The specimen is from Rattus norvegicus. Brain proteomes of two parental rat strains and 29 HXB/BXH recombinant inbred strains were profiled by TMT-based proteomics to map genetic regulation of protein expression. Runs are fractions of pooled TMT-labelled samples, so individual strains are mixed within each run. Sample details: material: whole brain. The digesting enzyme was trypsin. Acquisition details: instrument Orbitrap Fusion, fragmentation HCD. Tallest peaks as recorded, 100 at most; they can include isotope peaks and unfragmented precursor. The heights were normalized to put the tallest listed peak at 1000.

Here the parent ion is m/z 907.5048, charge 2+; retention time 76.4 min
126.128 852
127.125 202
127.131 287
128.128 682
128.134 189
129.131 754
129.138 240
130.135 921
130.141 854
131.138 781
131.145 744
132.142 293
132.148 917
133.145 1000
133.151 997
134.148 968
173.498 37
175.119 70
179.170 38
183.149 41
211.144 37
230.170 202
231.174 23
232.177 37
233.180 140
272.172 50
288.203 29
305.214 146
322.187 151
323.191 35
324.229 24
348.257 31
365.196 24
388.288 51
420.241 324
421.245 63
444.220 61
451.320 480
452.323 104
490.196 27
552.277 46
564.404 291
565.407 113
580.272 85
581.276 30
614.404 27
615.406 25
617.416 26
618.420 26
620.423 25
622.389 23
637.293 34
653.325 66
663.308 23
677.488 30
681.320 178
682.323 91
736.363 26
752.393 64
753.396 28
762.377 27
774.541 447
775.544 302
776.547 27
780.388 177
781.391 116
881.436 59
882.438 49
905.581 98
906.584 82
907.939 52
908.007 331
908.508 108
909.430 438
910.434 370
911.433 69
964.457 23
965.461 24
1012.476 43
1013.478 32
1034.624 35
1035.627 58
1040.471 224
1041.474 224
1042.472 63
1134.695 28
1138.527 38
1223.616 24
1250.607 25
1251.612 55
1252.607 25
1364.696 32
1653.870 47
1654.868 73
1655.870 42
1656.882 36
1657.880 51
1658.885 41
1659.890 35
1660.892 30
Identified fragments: 451.32 = y1; 564.40 = y2; 677.49 = y3; 774.54 = y4; 905.58 = y5; 1034.62 = y6; 420.24 = b1; 580.27 = b2; 681.32 = b3; 780.39 = b4; 909.43 = b5; 1040.47 = b6; 1250.61 = b8; 663.31 = b3-H2O; 762.38 = b4-H2O; 552.28 = a2; 653.33 = a3; 752.39 = a4; 881.44 = a5; 1012.48 = a6; 183.15 = PI-CO internal; 211.14 = PI internal; 324.23 = PIL internal; 490.20 = C(+57.02)TVE internal; 305.21 = tag ion; 126.13 = reporter; 127.13 = reporter; 127.13 = reporter; 128.13 = reporter; 128.13 = reporter; 129.13 = reporter; 129.14 = reporter; 130.14 = reporter; 130.14 = reporter; 131.14 = reporter; 131.15 = reporter; 132.14 = reporter; 132.15 = reporter; 133.15 = reporter; 133.15 = reporter; 134.15 = reporter; 421.25 = b1+i; 452.32 = y1+i; 565.41 = y2+i; 581.28 = b2+i; 682.32 = b3+i; 753.40 = a4+i; 775.54 = y4+i; 776.55 = y4+2i; 781.39 = b4+i; 882.44 = a5+i; 906.58 = y5+i; 910.43 = b5+i; 911.43 = b5+2i; 1013.48 = a6+i; 1041.47 = b6+i; 1042.47 = b6+2i
Putative peptide: (+304.21)-DC(+57.02)TVEMPILK(+304.21) (99%)
Mods: a TMTpro tag on the N-terminus, carbamidomethylation on C2 and a TMTpro tag on K10 | Precursor error: -1.3 ppm | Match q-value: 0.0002 | Stretches of unproven order: none